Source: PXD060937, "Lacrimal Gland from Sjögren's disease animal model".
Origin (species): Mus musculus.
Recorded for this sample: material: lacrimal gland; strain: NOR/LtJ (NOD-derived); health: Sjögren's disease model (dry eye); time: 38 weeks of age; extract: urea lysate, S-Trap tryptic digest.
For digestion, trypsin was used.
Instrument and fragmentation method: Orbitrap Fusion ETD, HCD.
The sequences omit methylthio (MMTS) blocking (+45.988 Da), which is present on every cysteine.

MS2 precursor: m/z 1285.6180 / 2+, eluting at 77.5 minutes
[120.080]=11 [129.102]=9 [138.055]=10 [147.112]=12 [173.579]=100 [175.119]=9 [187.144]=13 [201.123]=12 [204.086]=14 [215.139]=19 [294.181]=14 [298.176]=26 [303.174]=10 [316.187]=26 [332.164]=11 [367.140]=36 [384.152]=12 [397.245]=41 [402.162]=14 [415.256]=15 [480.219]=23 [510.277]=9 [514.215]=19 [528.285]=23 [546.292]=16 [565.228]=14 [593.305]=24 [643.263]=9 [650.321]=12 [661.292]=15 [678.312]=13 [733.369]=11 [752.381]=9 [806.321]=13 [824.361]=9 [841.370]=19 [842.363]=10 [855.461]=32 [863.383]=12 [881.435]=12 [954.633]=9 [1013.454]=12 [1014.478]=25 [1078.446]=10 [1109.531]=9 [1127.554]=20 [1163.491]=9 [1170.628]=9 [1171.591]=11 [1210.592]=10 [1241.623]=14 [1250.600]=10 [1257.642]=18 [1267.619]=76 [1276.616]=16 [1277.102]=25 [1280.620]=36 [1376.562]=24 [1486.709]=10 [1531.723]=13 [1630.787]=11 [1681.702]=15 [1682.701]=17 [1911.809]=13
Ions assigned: 120.080: F immonium, 129.102: y(1)-H2O, 147.112: y(1), 294.181: y(2), 384.152: b(4)-H2O, 402.162: b(4), 565.228: b(5), 678.312: b(6), 841.370: b(7), 1276.616: parent-H2O^2+, 1277.102: parent-NH3^2+, 1280.620: y(11), 1531.723: y(13), 1630.787: y(14)
Likeliest peptide: DNTAYLYVVNHPNMDSTVEIFK (highly likely)
Mass error: +2.2 ppm; Precursor neutral mass: 2569.221 Da